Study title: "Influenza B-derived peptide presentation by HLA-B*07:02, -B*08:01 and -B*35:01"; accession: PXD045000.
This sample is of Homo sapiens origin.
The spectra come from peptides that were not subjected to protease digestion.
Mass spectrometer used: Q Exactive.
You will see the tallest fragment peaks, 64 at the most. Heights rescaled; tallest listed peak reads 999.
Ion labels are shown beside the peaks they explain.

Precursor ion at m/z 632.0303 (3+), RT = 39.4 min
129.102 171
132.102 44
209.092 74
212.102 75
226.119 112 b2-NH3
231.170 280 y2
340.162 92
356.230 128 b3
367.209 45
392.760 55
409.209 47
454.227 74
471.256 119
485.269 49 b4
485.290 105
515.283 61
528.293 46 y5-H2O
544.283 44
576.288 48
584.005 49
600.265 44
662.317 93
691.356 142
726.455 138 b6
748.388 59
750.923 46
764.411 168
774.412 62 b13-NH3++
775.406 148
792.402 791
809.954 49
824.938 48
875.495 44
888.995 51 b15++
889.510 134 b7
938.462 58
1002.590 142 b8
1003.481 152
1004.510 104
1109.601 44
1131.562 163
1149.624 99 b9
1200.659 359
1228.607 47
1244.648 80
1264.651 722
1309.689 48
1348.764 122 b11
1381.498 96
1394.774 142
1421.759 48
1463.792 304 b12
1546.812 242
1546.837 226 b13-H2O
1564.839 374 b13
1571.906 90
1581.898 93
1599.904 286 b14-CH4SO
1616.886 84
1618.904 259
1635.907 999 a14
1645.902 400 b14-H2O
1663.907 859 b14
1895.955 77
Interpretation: NKIEKIYIM[+15.9949]KADTVIV
Probability: 98%
Mods: oxidation on M9; Molecular formula: C86H148N20O25S; Calculated mass: 1893.0645 Da; Intensity explained: 46%; Bond coverage: 11 of 15; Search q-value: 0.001; Protein's organism: Homo sapiens